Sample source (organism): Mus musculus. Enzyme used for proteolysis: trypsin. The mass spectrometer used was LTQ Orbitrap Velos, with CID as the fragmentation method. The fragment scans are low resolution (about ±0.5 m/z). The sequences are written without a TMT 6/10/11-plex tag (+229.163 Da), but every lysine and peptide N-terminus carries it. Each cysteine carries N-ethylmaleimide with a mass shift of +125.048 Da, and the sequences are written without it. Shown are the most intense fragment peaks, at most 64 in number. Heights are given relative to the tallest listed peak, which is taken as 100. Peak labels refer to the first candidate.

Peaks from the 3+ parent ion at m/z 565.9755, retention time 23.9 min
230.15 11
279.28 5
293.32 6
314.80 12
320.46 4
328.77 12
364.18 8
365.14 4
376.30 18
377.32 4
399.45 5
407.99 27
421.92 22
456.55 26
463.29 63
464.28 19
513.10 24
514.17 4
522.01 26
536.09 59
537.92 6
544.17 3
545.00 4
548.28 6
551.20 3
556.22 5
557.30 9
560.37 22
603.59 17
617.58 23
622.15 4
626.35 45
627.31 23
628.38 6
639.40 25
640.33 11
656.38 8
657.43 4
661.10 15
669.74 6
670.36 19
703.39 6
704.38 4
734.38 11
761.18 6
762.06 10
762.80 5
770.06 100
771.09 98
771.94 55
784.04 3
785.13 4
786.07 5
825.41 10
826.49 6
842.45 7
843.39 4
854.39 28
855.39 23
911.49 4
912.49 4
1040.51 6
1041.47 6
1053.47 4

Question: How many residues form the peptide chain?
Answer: Its length is 9 residues.

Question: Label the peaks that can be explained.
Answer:
376.30 → y1+ +K
463.29 → y2+ +S
626.35 → y3+ +Y
854.39 → y4+ +C
1040.51 → y5+ +W
556.22 → y6++ +A
293.32 → b3++ +RAQ
656.38 → b4+ +A
328.77 → b4++
842.45 → b5+ +W
421.92 → b5++
536.09 → b6++ +C
617.58 → b7++ +Y
661.10 → b8++ +S
557.30 → a3+
377.32 → y1+ 13C
464.28 → y2+ 13C
627.31 → y3+ 13C
657.43 → b4+ 13C
843.39 → b5+ 13C

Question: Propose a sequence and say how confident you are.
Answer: RAQAWCYSK [0.99]

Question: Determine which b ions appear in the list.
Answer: b3, b4, b5, b6, b7 and b8.

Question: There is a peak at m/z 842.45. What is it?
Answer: m/z 842.45 is due to b5+, that is, the first 5 residues (RAQAW), charge 1+.

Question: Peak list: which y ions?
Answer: y1, y2, y3, y4, y5 and y6.